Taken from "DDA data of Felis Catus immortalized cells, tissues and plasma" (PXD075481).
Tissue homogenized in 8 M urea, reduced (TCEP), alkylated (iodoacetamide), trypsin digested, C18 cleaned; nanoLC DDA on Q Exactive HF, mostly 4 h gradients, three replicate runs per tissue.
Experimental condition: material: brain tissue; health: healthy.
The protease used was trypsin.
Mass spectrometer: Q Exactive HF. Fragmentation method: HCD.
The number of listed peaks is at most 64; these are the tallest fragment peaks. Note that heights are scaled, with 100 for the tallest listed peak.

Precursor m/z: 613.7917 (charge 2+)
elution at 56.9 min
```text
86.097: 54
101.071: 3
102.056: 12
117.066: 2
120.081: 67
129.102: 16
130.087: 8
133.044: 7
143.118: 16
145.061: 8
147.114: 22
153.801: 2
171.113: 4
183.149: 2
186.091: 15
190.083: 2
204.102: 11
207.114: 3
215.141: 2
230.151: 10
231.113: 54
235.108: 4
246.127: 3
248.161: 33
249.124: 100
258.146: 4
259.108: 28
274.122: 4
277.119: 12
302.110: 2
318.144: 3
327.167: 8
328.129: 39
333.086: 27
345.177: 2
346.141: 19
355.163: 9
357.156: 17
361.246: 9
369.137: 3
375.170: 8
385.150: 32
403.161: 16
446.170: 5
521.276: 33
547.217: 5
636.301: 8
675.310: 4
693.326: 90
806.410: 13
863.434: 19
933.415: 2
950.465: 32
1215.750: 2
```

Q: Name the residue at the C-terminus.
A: K, that is, lysine.

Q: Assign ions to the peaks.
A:
y1 147.114
y2 248.161
y3 361.246
y4 521.276
y5 636.301
y6 693.326
y7 806.410
y8 863.434
y9 950.465
b2 277.119
y1-18 129.102
y1-17 130.087
y2-18 230.151
y6-18 675.310
b2-18 259.108
b3-18 346.141
b4-18 403.161
a1 102.056
a2 249.124
int. SG-28 117.066
int. GL-28 143.118
int. SG 145.061
int. GL 171.113
int. FS-28 207.114
int. LT 215.141
int. FS 235.108
int. C[Carbamidomethyl]L-28 246.127
int. SGL 258.146
int. C[Carbamidomethyl]L 274.122
int. GDC[Carbamidomethyl] 333.086
int. C[Carbamidomethyl]LT 375.170
int. LGDC[Carbamidomethyl] 446.170
imm. L/I 86.097
imm. F 120.081
imm. C(cam) 133.044

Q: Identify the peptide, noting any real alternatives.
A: EFSGLGDC[Carbamidomethyl]LTK
P(correct): 0.99
Other contenders: none found

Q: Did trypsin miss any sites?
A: No site was missed.

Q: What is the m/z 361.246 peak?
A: The peak at m/z 361.246 is assigned to y3, which represents the last 3 residues (LTK), charge 1+.

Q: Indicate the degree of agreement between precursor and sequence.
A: Compared with the calculated m/z (613.7897), the error amounts to +3.2 ppm.

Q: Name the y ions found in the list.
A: y1, y2, y3, y4, y5, y6, y7, y8 and y9.